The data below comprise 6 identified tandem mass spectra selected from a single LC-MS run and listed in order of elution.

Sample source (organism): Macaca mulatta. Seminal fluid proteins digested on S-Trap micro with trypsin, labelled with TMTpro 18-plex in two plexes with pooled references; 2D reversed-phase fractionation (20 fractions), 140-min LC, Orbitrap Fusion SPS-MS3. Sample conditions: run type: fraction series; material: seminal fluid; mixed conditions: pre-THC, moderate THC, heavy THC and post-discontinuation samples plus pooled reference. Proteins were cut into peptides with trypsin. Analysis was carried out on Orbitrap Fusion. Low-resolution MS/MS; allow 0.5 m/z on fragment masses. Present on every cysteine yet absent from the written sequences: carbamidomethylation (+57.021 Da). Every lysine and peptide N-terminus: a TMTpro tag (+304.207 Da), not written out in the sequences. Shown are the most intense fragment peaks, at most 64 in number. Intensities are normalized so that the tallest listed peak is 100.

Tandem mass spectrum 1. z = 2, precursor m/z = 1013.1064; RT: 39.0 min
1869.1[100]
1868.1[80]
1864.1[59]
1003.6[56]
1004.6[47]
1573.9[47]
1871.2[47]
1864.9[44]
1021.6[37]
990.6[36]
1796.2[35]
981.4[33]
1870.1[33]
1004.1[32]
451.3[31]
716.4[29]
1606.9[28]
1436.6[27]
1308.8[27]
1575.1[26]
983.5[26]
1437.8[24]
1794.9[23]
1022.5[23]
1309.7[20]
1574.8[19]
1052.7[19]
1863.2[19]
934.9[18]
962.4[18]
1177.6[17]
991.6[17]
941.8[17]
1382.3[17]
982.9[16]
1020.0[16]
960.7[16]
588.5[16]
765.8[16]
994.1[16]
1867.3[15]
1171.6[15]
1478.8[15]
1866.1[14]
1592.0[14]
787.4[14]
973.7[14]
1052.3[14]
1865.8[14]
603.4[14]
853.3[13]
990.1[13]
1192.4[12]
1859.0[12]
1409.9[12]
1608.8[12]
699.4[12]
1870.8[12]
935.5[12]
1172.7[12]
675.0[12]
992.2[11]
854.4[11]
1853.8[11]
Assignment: LQTSLRPAHQHK with an M+1 precursor [99%]
Peak labels:
- y1, 451.3
- y2, 588.5
- y6, 1021.6
- y7, 1177.6
- y10, 1478.8
- y11, 1606.9
- b8, 1171.6
- b9, 1308.8
- b11, 1573.9
- b11^2+, 787.4
- y3-NH3, 699.4
- y3 or b4-H2O, 716.4
- precursor-H2O^2+, 1004.1
- y6 M+1, 1022.5
- b8 M+1, 1172.7
- b9 M+1, 1309.7
- b11 M+1, 1574.8

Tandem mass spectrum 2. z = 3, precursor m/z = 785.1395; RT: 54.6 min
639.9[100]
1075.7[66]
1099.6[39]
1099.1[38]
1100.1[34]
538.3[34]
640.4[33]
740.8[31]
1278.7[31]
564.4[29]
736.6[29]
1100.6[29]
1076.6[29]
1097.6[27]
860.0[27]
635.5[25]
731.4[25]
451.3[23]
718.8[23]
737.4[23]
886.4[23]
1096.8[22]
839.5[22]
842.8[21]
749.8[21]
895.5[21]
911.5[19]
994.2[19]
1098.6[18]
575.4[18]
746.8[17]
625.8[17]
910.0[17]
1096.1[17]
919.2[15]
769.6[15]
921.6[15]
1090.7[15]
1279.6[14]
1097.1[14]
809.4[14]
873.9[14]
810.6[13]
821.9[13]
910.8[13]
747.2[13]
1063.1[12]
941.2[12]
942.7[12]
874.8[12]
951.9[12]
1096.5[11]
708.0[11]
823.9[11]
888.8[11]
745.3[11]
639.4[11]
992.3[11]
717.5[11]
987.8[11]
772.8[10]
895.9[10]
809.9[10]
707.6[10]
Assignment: KLGNQEPGGQTALK [99%]
Peak labels:
- y1, 451.3
- y2, 564.4
- y3, 635.5
- y6, 921.6
- y8, 1075.7
- y8^2+, 538.3
- b5^2+, 575.4
- b6, 1278.7
- b6^2+, 639.9
- b11^2+, 860.0
- b12^2+, 895.5
- y4 or b9-H2O^2+, 736.6
- b10^2+ or y13^2+, 809.4
- y8 M+1, 1076.6
- b6 M+1, 1279.6

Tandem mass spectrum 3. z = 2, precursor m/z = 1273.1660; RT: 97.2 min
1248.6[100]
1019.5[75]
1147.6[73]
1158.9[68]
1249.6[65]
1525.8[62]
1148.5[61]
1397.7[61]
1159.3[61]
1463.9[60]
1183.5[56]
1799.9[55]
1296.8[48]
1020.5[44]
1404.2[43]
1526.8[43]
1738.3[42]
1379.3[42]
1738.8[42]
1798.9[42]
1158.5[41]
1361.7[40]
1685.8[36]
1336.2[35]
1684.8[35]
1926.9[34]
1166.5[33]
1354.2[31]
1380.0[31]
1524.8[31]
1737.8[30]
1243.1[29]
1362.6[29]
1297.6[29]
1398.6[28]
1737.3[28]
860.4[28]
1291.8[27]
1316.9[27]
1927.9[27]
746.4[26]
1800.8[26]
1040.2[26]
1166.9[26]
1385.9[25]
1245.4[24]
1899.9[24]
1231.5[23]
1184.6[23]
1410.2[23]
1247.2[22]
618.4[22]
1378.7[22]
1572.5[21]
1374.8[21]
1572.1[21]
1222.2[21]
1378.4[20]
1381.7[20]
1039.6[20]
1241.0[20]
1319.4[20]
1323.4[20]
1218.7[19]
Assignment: LSLQNCYLTGAGCGVLSGTLR with an M+1 precursor [90%]
Peak labels:
- y10, 1019.5
- y12, 1147.6
- y13, 1248.6
- y14, 1361.7
- y15, 1524.8
- y16, 1684.8
- y17, 1798.9
- y18, 1926.9
- b3, 618.4
- b4, 746.4
- b5, 860.4
- b7, 1183.5
- b8, 1296.8
- b9, 1397.7
- b11, 1525.8
- b14, 1799.9
- y13-NH3, 1231.5
- b7-NH3, 1166.5
- y12 M+1, 1148.5
- b7 M+1, 1184.6
- y13 M+1, 1249.6
- b8 M+1, 1297.6
- y14 M+1, 1362.6
- b9 M+1, 1398.6
- b11 M+1, 1526.8
- y16 M+1, 1685.8
- b14 M+1, 1800.8
- y18 M+1, 1927.9

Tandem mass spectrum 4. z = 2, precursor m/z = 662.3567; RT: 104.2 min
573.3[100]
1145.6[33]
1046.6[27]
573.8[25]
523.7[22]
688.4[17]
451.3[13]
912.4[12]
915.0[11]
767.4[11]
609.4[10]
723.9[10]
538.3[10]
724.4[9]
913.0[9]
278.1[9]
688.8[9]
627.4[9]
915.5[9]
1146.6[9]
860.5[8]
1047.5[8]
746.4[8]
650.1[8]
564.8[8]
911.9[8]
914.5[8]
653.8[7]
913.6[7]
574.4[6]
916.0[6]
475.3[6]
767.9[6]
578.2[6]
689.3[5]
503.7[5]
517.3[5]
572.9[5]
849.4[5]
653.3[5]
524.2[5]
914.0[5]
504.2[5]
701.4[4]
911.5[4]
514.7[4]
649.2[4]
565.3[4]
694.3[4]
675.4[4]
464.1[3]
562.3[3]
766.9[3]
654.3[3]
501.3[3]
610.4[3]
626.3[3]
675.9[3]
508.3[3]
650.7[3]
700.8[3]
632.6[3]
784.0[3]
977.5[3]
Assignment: GISLANWVC [99%]
Peak labels:
- y2, 278.1
- y3, 464.1
- y4, 578.2
- y5, 649.2
- y7, 849.4
- b2, 475.3
- b3, 562.3
- b4, 675.4
- b5, 746.4
- b6, 860.5
- b7, 1046.6
- b8, 1145.6
- precursor-H2O^2+, 653.3
- b7 M+1, 1047.5
- b8 M+1, 1146.6

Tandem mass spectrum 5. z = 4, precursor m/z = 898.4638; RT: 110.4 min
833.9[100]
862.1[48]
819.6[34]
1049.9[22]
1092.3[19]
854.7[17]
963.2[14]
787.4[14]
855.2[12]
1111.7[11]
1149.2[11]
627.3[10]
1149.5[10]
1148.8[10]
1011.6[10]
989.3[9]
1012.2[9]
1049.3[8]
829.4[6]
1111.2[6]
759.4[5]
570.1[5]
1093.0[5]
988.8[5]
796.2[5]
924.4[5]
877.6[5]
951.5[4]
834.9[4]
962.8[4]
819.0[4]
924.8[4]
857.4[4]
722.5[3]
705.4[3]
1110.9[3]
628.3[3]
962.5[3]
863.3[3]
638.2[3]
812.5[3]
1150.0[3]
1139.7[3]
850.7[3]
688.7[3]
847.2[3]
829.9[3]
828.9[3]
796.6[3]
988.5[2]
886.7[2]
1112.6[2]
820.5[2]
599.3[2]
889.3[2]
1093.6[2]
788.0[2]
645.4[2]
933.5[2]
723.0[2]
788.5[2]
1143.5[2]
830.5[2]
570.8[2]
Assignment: GAGHPCYLDKPEEWHTGLLDFLQGLQ with an M+1 precursor [98%]
Peak labels:
- y6, 705.4
- b4, 627.3
- b10^2+, 854.7
- b21^3+, 1011.6
- b25^3+, 1148.8
- b4 M+1, 628.3

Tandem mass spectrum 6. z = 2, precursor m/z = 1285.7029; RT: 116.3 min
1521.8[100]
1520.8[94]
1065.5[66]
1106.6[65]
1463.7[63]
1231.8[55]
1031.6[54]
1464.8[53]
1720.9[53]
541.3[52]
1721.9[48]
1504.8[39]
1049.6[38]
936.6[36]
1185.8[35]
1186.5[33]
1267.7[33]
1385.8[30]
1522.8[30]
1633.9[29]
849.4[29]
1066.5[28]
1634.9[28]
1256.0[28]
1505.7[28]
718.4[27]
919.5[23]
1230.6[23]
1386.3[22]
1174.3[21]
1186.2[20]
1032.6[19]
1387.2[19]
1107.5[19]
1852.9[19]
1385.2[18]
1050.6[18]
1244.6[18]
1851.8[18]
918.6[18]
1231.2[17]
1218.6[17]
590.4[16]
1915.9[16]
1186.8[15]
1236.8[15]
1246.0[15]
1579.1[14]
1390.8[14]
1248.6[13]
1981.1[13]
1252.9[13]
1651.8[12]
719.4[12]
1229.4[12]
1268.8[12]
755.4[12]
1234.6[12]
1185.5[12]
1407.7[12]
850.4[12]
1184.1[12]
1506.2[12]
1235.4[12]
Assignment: LTAQMSLGPVSDFYTLPVGIR with an M+1 precursor [99%]
Peak labels:
- y5, 541.3
- y7, 755.4
- y9, 1065.5
- y11, 1267.7
- y13, 1463.7
- y14, 1520.8
- y16, 1720.9
- y17, 1851.8
- b3, 590.4
- b4, 718.4
- b5, 849.4
- b6, 936.6
- b7, 1049.6
- b8, 1106.6
- b12, 1504.8
- b13, 1651.8
- b15, 1915.9
- b6-NH3, 919.5
- b7-H2O, 1031.6
- y8 or b6-H2O, 918.6
- y15 or b13-H2O, 1633.9
- b4 M+1, 719.4
- b5 M+1, 850.4
- b7 M+1, 1050.6
- y9 M+1, 1066.5
- b8 M+1, 1107.5
- y11 M+1, 1268.8
- y13 M+1, 1464.8
- b12 M+1, 1505.7
- y14 M+1, 1521.8
- y16 M+1, 1721.9
- y17 M+1, 1852.9